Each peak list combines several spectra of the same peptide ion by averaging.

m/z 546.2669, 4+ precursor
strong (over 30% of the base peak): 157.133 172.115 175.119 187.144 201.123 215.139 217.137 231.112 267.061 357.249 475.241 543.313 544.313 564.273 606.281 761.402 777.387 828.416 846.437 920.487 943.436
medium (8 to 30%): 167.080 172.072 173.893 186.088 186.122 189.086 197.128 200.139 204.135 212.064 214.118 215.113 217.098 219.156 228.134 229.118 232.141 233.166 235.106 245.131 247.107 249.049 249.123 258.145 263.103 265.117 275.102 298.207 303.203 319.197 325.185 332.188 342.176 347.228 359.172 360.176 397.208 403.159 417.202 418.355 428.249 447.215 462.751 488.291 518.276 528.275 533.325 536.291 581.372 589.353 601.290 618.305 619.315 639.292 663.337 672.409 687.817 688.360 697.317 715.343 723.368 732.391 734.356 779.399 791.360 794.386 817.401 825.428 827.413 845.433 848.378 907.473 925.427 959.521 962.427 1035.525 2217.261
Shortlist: {"LAIAHSADQQALN[+0.9840]GGQMGWGR": "very strong"}
Modifications: deamidation on N13
Chemical formula: C92H144N30O30S
Bonds covered: 11 of 20
Residues whose order the peaks leave open: L1-I3, A4-D8, A11-N13, G18-W19
Peak assignments:
- 157.13: a2
- 175.12: y1
- 215.11: y2-NH3
- 232.14: y2
- 298.21: b3
- 475.24: y4
- 488.29: b5-H2O
- 518.28: b10++
- 606.28: y5
- 687.82: b14-NH3++
- 734.36: y6
- 761.40: b8-H2O
- 779.40: b8
- 791.36: y7
- 848.38: y8
- 907.47: b9
- 1035.53: b10

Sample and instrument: The sample derives from Escherichia coli. The fragmentation method was HCD.